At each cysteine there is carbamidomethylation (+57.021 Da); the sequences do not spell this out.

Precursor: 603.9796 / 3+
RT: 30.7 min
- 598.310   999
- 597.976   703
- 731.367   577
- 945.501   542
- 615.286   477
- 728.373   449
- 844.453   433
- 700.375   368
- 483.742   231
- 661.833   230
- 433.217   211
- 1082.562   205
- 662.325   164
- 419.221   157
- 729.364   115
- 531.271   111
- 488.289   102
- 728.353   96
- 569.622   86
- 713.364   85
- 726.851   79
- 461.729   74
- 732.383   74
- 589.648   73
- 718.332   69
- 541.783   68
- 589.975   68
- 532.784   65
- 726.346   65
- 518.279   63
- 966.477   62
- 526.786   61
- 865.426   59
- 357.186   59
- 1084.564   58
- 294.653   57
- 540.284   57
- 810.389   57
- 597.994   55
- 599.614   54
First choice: TRDNQIHTLQDEIAR [99%]
Precursor mass error: +2.2 ppm
Fragment matches:
- 598.310   999 precursor-H2O+++ iso1
- 597.976   703 precursor-H2O+++
- 731.367   577 y6+
- 945.501   542 y8+
- 615.286   477 b5+
- 728.373   449 b6+
- 844.453   433 y7+
- 700.375   368 a6+
- 483.742   231 b8++
- 661.833   230 b11++
- 433.217   211 b7++
- 1082.562   205 y9+
- 662.325   164 ?
- 419.221   157 ?
- 729.364   115 ?
- 531.271   111 ?
- 488.289   102 ?
- 728.353   96 ?
- 569.622   86 ?
- 713.364   85 y6-H2O+
- 726.851   79 b12++ iso1
- 461.729   74 ?
- 732.383   74 ?
- 589.648   73 ?
- 718.332   69 ?
- 541.783   68 y9++
- 589.975   68 ?
- 532.784   65 y9-H2O++
- 726.346   65 b12++
- 518.279   63 ?
- 966.477   62 b8+
- 526.786   61 ?
- 865.426   59 b7+
- 357.186   59 y6-H2O++
- 1084.564   58 ?
- 294.653   57 ?
- 540.284   57 b9++
- 810.389   57 ?
- 597.994   55 ?
- 599.614   54 ?

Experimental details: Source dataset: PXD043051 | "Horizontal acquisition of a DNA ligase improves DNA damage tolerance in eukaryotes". Source organism: Adineta vaga. Proteins were subjected to digestion with trypsin. Acquired on timsTOF Pro.